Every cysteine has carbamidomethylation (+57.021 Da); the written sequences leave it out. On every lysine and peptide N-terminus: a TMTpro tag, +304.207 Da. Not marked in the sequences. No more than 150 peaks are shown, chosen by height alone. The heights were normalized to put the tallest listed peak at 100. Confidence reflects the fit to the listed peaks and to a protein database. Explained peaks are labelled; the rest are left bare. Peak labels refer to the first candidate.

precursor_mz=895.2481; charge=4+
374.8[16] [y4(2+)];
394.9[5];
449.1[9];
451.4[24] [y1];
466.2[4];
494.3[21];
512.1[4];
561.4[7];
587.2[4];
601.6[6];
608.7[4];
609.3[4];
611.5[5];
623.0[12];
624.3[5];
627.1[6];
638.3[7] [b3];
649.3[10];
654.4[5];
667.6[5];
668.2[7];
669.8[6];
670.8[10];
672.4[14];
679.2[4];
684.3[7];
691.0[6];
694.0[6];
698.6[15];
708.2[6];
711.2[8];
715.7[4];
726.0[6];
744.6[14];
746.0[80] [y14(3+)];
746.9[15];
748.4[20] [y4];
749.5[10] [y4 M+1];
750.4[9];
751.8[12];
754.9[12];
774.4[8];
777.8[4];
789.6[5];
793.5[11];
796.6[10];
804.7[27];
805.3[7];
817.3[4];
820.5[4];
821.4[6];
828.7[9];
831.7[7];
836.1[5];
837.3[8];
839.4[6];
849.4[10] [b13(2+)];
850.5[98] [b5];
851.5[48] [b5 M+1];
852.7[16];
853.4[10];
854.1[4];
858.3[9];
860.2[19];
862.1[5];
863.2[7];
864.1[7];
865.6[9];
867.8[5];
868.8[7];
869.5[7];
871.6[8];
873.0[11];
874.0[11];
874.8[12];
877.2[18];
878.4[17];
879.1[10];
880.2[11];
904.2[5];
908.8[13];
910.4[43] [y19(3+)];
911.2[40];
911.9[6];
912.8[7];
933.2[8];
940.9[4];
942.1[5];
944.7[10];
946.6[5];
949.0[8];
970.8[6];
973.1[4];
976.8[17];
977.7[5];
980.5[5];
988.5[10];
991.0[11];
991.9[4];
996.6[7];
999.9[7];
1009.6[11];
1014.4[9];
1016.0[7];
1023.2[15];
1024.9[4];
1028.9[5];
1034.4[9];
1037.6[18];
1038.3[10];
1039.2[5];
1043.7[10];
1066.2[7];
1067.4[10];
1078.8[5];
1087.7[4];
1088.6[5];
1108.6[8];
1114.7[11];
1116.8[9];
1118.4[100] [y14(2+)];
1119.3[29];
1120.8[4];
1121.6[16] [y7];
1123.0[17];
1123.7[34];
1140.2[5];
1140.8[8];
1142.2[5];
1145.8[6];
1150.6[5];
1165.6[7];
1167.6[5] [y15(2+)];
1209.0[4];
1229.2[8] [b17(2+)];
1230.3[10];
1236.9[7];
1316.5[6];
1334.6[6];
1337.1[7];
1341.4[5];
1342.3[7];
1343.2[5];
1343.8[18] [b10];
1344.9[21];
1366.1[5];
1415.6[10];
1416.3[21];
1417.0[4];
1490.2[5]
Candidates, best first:
1. AFDLVPPEAVPEQKDPDPEFPTVK	firm, 99%
Modified residues: only the fixed ones
Molecular formula: C147[13C]21H260N30[15N]6O48
Calculated monoisotopic mass: 3576.9537 Da
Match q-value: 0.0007
Protein match: Phosphopentomutase (PGM2, Q96G03)
Protein positions: 269-292
Organism: Homo sapiens
Precursor neutral mass: 3576.963 Da

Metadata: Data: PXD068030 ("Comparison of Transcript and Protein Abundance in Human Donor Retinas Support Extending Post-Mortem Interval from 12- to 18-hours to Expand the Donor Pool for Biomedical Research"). Organism of origin: Homo sapiens. The proteins were cleaved with trypsin. How were the spectra acquired? On Orbitrap Eclipse, using CID. Fragment tolerance: 0.5 m/z.